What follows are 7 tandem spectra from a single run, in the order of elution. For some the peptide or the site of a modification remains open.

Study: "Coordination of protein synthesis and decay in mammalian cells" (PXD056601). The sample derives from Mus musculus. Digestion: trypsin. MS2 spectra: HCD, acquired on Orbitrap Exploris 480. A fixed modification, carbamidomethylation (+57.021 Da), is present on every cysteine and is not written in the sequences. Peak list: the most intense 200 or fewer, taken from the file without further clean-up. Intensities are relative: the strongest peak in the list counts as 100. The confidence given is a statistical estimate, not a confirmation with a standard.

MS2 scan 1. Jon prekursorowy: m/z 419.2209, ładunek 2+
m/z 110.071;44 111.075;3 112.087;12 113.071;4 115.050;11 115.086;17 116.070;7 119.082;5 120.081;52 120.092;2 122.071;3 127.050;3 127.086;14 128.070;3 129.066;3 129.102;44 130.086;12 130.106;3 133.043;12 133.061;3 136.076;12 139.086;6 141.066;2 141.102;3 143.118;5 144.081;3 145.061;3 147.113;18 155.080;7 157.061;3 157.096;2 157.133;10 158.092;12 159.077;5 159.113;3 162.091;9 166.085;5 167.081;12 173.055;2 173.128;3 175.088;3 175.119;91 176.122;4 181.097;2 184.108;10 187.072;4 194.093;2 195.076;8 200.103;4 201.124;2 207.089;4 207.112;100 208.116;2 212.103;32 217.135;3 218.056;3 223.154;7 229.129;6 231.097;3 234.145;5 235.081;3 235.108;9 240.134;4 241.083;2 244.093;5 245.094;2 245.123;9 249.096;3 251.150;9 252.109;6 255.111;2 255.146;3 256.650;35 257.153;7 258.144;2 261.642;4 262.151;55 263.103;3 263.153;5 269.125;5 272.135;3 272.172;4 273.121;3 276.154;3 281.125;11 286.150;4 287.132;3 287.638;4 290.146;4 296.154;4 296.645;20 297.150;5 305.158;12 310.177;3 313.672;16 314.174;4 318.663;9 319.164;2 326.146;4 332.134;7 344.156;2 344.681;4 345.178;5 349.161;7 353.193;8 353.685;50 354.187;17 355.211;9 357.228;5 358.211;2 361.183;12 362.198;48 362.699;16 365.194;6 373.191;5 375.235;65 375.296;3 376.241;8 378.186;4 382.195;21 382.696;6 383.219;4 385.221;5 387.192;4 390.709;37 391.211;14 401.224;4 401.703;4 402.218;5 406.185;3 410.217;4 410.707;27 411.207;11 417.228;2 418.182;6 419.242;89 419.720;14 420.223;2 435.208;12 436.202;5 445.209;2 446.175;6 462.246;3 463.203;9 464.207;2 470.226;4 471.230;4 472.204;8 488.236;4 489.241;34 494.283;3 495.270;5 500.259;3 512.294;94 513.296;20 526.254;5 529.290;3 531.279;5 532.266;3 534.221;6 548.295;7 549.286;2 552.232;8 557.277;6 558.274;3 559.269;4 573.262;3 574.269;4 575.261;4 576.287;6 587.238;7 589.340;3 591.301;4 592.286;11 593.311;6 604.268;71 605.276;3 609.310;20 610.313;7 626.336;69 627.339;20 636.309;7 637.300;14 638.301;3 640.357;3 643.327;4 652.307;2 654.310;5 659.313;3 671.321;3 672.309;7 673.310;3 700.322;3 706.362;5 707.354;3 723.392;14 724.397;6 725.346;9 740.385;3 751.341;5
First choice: GGPNHISR (confidence 99%)
Labelled peaks: Imm-H = 110.071, Imm-H isotope = 111.075, Imm-R-NH3 = 112.087, b2 = 115.050, internal GP-CO = 127.086, internal GP = 155.080, y1-NH3 = 158.092, internal IS-CO = 173.128, y1 = 175.119, y1 isotope = 176.122, a3 = 184.108, b3-H2O = 194.093, internal IS = 201.124, b3 = 212.103, internal HI-CO = 223.154, y2-NH3 = 245.123, internal HI = 251.150, internal NH = 252.109, y4²⁺ = 256.650, y4²⁺ isotope = 257.153, y2 = 262.151, y2 isotope = 263.153, internal GPN = 269.125, y5-NH3²⁺ = 305.158, y5²⁺ = 313.672, y5²⁺ isotope = 314.174, b4 = 326.146, internal PNH = 349.161, y6-H2O²⁺ = 353.193, y6-NH3²⁺ = 353.685, y6-NH3²⁺ isotope = 354.187, y3-H2O = 357.228, y3-NH3 = 358.211, y6²⁺ = 362.198, y6²⁺ isotope = 362.699, internal NHI = 365.194, y3 = 375.235, y3 isotope = 376.241, y7-NH3²⁺ = 382.195, y7-NH3²⁺ isotope = 382.696, y7²⁺ = 390.709, y7²⁺ isotope = 391.211, internal GPNH = 406.185, precursor-H2O²⁺ = 410.217, precursor-NH3²⁺ = 410.707, precursor-NH3²⁺ isotope = 411.207, a5 = 435.208, b5-NH3 = 446.175, internal PNHI = 462.246, b5 = 463.203, b5 isotope = 464.207, y4-H2O = 494.283, y4-NH3 = 495.270, y4 = 512.294, y4 isotope = 513.296, a6 = 548.295, b6-H2O = 558.274, b6 = 576.287, y5-NH3 = 609.310, y5-NH3 isotope = 610.313, y5 = 626.336, y5 isotope = 627.339, y6-NH3 = 706.362, y6 = 723.392, y6 isotope = 724.397

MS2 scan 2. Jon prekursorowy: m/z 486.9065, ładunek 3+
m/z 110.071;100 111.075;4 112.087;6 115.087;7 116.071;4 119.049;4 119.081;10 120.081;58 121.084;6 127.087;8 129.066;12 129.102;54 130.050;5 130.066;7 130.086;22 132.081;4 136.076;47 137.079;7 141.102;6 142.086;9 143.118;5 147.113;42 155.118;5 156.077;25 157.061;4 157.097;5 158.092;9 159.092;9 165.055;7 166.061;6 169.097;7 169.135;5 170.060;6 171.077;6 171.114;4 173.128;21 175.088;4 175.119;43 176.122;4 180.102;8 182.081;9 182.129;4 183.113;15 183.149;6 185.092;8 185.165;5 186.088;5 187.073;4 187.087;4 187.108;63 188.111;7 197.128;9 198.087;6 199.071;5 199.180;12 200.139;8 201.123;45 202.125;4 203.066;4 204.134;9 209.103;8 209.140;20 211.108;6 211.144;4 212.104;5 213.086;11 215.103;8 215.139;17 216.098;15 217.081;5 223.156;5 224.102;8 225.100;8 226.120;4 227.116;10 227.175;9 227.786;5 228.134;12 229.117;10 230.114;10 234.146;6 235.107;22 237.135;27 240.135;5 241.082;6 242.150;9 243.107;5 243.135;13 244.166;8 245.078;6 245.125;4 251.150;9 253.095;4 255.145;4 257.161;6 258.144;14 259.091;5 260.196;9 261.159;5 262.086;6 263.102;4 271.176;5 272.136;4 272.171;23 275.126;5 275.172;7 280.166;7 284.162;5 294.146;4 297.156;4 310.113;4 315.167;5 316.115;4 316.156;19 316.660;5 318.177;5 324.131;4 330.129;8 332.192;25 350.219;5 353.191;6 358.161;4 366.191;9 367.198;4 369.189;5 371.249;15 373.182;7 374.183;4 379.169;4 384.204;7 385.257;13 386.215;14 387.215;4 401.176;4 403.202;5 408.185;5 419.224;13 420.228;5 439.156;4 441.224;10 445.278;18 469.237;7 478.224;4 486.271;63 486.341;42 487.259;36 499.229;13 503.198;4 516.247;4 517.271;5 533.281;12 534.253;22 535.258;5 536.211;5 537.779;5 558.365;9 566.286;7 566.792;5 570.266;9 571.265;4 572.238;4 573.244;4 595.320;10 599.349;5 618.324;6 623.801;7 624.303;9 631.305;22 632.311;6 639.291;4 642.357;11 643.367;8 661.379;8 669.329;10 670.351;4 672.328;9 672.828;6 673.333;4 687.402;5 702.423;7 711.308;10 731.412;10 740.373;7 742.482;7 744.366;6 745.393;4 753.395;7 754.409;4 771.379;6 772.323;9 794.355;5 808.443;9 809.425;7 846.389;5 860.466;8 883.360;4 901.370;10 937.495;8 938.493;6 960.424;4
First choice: DFVHLGASPDTNGK with an M+1 precursor (confidence 99%)
Labelled peaks: Imm-H = 110.071, Imm-H isotope = 111.075, Imm-F = 120.081, Imm-F isotope = 121.084, y1-H2O = 129.102, y1-NH3 = 130.086, y1 = 147.113, y2-NH3 = 187.108, y2-NH3 isotope = 188.111, internal GAS-H2O = 198.087, y2 = 204.134, internal GAS = 216.098, a2 = 235.107, internal LGA = 242.150, b2 = 263.102, y6²⁺ = 316.156, y6²⁺ isotope = 316.660, y3 = 318.177, internal VHL = 350.219, internal FVH = 384.204, y4 = 419.224, y4 isotope = 420.228, b4 = 499.229, y5 = 534.253, y5 isotope = 535.258, y6 = 631.305, y6 isotope = 632.311, b6 = 669.329, b7 = 740.373, y9 = 846.389

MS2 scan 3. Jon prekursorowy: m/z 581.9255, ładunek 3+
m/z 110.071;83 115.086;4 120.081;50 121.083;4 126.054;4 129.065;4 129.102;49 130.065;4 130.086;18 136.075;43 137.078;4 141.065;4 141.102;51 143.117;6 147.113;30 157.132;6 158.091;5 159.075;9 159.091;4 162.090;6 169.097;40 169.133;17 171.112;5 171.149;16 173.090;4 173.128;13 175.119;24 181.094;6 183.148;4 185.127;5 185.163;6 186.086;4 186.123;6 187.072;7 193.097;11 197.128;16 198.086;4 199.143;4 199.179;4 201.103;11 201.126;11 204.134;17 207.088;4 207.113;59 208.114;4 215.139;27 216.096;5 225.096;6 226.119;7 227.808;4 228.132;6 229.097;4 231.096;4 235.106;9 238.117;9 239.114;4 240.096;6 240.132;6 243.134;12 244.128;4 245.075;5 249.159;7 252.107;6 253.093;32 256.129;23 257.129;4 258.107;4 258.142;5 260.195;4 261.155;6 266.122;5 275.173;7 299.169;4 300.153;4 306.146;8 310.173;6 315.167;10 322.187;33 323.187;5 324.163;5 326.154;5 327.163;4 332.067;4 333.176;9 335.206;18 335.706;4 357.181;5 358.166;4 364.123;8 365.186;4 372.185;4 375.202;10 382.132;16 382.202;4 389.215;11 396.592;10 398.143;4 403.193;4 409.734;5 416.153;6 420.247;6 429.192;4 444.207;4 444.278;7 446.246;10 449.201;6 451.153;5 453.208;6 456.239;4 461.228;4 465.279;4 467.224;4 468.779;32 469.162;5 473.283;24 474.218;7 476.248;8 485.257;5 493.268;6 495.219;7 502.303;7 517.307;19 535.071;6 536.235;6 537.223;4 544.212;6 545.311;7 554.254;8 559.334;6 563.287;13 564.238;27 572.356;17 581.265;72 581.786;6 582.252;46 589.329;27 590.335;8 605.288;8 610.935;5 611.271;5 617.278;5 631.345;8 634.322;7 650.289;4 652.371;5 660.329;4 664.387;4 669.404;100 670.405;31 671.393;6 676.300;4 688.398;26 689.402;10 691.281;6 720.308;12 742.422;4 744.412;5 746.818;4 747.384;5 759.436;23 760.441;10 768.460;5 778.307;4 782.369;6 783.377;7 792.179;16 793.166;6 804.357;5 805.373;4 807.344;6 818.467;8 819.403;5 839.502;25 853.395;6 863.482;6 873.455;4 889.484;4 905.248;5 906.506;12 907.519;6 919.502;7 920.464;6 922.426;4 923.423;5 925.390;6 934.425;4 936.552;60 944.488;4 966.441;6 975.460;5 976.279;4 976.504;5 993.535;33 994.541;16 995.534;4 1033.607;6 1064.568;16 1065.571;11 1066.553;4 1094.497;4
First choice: DHDNQEIAVPVANLR plus an iron(III) ion in place of three protons (+52.911 Da), site not determined (confidence 90%)
Labelled peaks: Imm-H = 110.071, y1-NH3 = 158.091, y1 = 175.119, a2 = 225.096, b2 = 253.093, b5²⁺ = 332.067, y6²⁺ = 335.206, y6²⁺ isotope = 335.706, b6²⁺ = 396.592, y4 = 473.283, b4 = 535.071, y5 = 572.356, y6-NH3 = 652.371, y6 = 669.404, y6 isotope = 670.405, b6 = 792.179, y8 = 839.502

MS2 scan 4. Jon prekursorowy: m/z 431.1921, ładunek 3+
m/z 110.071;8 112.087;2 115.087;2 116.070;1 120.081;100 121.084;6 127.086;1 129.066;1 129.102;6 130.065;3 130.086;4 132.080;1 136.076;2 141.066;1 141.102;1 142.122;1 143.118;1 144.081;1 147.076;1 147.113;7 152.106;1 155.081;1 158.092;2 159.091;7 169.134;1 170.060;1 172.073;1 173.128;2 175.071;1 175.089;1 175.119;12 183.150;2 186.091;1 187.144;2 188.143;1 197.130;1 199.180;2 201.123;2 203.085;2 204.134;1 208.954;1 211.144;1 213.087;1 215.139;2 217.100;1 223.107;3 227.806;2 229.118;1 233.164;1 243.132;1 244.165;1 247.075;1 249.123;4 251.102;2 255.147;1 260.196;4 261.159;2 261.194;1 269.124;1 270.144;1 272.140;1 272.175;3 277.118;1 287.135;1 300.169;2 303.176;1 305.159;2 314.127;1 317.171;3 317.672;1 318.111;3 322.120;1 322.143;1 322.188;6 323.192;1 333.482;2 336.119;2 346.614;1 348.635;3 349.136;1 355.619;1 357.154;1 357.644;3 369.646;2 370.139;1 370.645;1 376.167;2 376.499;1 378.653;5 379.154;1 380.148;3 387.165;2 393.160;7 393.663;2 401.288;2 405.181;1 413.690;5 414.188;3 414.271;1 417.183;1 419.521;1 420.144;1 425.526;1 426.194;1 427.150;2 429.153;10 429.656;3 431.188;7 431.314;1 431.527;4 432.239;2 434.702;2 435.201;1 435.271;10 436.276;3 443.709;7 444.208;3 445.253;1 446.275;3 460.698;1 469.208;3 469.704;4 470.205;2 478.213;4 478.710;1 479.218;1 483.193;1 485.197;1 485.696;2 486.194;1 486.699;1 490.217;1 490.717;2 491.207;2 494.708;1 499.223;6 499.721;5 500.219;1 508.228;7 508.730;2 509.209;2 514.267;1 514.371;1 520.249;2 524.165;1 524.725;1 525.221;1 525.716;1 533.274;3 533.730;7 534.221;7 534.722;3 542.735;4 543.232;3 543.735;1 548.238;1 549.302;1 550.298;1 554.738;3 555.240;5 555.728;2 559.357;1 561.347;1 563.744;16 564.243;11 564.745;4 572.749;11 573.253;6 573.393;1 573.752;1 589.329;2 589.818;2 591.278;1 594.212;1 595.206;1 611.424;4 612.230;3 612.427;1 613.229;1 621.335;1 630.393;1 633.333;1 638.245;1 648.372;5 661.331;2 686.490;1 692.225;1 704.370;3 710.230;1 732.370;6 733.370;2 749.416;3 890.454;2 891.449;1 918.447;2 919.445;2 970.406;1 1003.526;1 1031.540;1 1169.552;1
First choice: no confident match

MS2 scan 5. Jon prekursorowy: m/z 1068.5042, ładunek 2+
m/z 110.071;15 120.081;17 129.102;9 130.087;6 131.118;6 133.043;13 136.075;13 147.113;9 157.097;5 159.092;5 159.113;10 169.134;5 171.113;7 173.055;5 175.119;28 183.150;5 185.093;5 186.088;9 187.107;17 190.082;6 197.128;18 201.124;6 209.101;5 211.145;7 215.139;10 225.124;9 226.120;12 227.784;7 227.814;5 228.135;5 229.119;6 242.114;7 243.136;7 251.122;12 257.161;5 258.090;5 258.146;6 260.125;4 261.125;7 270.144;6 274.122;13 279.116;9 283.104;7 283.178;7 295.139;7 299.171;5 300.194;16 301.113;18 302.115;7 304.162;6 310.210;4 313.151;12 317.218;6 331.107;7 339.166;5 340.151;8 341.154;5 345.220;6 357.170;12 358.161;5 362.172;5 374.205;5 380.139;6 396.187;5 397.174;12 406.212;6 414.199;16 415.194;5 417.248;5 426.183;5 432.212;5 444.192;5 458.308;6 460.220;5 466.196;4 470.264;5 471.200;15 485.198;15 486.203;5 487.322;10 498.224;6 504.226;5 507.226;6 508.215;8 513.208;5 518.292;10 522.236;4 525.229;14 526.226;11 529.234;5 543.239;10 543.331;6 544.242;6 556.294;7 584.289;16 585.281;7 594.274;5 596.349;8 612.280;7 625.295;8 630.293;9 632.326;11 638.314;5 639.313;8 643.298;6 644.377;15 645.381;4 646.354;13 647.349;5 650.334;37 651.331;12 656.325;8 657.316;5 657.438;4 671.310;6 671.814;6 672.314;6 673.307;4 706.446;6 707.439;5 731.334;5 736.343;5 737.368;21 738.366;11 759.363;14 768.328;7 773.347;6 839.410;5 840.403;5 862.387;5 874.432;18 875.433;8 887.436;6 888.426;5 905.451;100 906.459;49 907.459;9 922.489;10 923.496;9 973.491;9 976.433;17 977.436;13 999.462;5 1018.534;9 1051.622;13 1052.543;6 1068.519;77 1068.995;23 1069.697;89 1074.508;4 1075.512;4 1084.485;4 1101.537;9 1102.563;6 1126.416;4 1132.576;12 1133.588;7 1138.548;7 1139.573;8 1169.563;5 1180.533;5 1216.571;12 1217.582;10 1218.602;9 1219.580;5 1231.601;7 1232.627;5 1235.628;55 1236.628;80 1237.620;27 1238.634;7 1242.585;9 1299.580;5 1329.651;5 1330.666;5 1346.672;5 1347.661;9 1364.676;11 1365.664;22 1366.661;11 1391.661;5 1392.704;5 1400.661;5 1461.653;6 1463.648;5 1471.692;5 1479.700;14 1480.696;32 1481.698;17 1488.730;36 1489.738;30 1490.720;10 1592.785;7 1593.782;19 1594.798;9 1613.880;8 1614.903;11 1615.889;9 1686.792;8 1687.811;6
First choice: unidentified

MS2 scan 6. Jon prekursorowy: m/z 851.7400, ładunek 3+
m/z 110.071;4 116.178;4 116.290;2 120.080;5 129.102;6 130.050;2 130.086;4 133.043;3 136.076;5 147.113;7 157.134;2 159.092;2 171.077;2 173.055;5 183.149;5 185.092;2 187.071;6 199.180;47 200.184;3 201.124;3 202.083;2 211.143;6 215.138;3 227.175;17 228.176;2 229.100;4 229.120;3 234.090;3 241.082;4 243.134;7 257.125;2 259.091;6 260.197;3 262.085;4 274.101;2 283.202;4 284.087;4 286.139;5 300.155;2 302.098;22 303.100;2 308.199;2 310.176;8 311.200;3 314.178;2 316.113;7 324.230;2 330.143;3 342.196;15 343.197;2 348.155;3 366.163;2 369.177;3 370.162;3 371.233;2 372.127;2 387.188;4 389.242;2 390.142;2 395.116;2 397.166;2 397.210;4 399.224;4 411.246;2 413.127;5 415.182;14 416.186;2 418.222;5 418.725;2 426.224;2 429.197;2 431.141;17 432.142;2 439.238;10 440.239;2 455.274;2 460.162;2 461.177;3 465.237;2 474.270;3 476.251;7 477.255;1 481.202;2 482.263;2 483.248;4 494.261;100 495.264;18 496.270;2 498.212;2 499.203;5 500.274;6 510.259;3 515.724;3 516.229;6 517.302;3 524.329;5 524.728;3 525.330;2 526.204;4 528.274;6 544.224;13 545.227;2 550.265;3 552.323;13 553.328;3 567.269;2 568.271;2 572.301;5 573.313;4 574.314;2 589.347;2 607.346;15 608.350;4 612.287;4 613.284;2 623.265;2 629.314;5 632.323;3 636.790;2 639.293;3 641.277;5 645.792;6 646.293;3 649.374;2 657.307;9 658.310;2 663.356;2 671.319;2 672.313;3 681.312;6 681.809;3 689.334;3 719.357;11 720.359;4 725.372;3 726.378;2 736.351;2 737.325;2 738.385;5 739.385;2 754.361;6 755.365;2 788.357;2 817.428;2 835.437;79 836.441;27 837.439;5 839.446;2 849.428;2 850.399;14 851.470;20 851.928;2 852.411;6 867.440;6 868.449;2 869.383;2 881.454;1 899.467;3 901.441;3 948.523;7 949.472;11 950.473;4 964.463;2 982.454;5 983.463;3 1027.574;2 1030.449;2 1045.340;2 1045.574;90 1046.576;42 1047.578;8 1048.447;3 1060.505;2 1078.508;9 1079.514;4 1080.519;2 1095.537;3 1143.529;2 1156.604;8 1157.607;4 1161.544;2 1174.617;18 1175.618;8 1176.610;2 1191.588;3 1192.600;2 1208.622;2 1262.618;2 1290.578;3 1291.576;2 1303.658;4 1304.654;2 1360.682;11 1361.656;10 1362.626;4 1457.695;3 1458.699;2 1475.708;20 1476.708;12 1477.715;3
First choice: CTQALYHSSIEALEVMSDQELK with an M+1 precursor (confidence 90%)
Labelled peaks: Imm-H = 110.071, y1-H2O = 129.102, y1-NH3 = 130.086, a1 = 133.043, Imm-Y = 136.076, y1 = 147.113, a2 = 234.090, y2 = 260.197, b2 = 262.085, y3-H2O = 371.233, y3 = 389.242, b3 = 390.142, b4 = 461.177, y4-NH3 = 500.274, b9-H2O²⁺ = 515.724, b9-H2O²⁺ isotope = 516.229, y4 = 517.302, b9²⁺ = 524.728, y5 = 632.323, b11-H2O²⁺ = 636.790, b11²⁺ = 645.792, b11²⁺ isotope = 646.293, b12-H2O²⁺ = 672.313, b12²⁺ = 681.312, b12²⁺ isotope = 681.809, y6 = 719.357, y6 isotope = 720.359, b6 = 737.325, y8 = 949.472, y8 isotope = 950.473, b9-H2O = 1030.449, b9 = 1048.447, y9-H2O = 1060.505, y9 = 1078.508, y9 isotope = 1079.514, y9 2nd isotope = 1080.519, b10-H2O = 1143.529, b10 = 1161.544, y10 = 1191.588, y10 isotope = 1192.600, y11 = 1262.618, b11 = 1290.578, b11 isotope = 1291.576

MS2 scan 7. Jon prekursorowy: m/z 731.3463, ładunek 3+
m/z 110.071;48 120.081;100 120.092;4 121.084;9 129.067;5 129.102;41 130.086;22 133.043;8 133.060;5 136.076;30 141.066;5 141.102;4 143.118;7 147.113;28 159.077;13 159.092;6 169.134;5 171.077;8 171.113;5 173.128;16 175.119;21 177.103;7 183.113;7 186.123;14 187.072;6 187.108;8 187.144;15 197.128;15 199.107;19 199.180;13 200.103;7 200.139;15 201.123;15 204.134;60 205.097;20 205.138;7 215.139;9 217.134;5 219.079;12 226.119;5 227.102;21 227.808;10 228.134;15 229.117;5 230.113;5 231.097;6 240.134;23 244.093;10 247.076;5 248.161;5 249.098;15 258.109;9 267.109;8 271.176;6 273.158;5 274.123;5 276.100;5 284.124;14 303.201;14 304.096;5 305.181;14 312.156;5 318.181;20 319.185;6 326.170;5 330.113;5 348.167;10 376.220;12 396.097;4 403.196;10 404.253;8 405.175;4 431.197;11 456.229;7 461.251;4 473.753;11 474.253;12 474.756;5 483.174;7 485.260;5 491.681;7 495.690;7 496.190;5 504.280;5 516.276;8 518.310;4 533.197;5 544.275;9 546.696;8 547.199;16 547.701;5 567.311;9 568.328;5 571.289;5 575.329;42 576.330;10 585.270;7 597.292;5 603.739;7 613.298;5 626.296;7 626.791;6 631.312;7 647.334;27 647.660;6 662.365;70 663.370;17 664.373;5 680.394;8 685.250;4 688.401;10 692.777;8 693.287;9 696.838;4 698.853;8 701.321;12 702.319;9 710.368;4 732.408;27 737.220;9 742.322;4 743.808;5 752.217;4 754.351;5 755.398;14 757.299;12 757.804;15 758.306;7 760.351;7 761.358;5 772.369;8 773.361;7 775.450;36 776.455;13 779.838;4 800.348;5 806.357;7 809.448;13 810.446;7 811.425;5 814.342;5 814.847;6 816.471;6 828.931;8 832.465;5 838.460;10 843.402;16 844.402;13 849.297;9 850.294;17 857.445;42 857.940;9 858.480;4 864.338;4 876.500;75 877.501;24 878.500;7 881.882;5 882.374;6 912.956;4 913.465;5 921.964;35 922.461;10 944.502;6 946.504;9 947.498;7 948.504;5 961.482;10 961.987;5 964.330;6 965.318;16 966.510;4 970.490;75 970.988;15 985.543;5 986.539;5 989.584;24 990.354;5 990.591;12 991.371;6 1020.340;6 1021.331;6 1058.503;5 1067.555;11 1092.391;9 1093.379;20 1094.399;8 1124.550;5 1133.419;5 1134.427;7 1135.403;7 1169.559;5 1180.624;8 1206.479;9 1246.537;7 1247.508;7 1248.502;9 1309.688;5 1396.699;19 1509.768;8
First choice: FGIICM(ox)EDLIHEIYTVGK with a potassium ion in place of a proton (+37.956 Da) (unlocalised) (confidence 90%)
Labelled peaks: Imm-H = 110.071, Imm-F = 120.081, Imm-F isotope = 121.084, y1-H2O = 129.102, y1-NH3 = 130.086, Imm-C(cam) = 133.043, Imm-Y = 136.076, y1 = 147.113, a2 = 177.103, y2-H2O = 186.123, y2-NH3 = 187.108, y2 = 204.134, b2 = 205.097, y2 isotope = 205.138, y3 = 303.201, b3 = 318.181, b3 isotope = 319.185, y4 = 404.253, y8²⁺ = 473.753, y8²⁺ isotope = 474.253, y8²⁺ 2nd isotope = 474.756, y5 = 567.311, y6 = 680.394, y7 = 809.448, y7 isotope = 810.446, y8 = 946.504, b8 = 1020.340, b9 = 1133.419, b10 = 1246.537